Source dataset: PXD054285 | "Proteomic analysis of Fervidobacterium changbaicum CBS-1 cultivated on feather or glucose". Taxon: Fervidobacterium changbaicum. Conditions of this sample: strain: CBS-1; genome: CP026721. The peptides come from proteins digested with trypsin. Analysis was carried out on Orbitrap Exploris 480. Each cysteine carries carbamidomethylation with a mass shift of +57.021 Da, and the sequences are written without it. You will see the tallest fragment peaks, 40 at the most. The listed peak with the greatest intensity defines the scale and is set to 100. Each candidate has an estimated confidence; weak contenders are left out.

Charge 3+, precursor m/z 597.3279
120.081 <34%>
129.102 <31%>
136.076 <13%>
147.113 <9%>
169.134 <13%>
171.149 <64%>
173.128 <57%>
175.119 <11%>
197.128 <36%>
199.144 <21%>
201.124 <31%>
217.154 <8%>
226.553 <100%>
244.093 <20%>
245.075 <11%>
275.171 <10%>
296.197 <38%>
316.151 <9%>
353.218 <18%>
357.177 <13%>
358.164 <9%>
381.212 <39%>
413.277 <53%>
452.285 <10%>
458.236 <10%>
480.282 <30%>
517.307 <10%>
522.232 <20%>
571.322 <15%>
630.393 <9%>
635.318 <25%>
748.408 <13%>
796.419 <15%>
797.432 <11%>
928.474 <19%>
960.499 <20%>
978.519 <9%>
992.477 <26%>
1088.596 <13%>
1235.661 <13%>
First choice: VVENIFKELSNEIQK (99%)
Mods: none; Elemental formula: C80H132N20O26; Error: -0.2 ppm; Explained intensity: 26%; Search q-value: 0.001; Protein match: Uncharacterized protein (CBS1_10145, A0ABX5QU51); Position in protein: 241-255; Protein's organism: Fervidobacterium changbaicum; Measured neutral mass: 1788.962 Da
Peak labels: {"immonium F": 120.081, "y1-H2O": 129.102, "y1": 147.113, "a2": 171.149, "b2": 199.144, "y2": 275.171, "int(ENI)": 357.177, "y13++": 796.419, "y8": 960.499, "y9": 1088.596, "y10": 1235.661}
Likely interfering peptide: SLDELIEM[Oxidation]AR (2+, m/z 596.80): y1 175.119, b2 201.124, b3 316.151, y4 522.232, y5 635.318, y8 992.477